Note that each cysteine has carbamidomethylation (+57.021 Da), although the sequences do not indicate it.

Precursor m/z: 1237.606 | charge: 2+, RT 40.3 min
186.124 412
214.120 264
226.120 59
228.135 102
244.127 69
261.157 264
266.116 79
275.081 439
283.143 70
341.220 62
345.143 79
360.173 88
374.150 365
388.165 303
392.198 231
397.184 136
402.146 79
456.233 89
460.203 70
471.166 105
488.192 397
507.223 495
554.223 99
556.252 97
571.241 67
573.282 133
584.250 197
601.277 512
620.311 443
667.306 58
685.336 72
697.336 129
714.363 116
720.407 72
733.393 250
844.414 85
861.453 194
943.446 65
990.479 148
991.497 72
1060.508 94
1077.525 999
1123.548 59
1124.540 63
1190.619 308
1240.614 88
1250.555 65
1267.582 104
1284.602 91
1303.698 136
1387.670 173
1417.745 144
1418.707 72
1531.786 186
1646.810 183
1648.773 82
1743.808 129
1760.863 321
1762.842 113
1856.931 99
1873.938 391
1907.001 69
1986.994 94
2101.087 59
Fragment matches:
y2 +NK 261.157
y3 +M 392.198
y4 +D 507.223
y5 +L 620.311
y6 +I 733.393
y7 +Q 861.453
y9 +SE 1077.525
y10 +I 1190.619
y11 +L 1303.698
y12 +N 1417.745
y13 +N 1531.786
y14 +D 1646.810
y15 +N 1760.863
y16 +L 1873.938
y18 +NI 2101.087
b2 +NV 214.120
b3 +C 374.150
b4 +N 488.192
b5 +I 601.277
b6 +L 714.363
b11 1284.602
y2-NH3 244.127
y9-NH3 1060.508
y15-NH3 1743.808
y16-NH3 1856.931
b4-NH3 471.166
b5-NH3 584.250
b6-NH3 697.336
b11-NH3 1267.582
a2 186.124
a4 460.203
a5 573.282
internal NI 228.135
internal CN 275.081
internal NIL 341.220
internal SEQ 345.143
internal CNI 388.165
Candidates:
1) NVCNILNDNNLISEQILDMNK	near certain
Calculated monoisotopic mass: 2473.1941 Da
Intensity explained: 79%
Backbone bonds with an ion: 17 of 20
Stretches of unproven order: N1-V2, S13-E14, N20-K21

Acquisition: Sample details: organism: Plasmodium falciparum; strain: NF54; extract: streptavidin pull-down of biotinylated proteins; method: nanoLC-MS/MS Orbitrap Exploris 480 DDA positive mode. Digestion: trypsin. Fragmentation mode: HCD.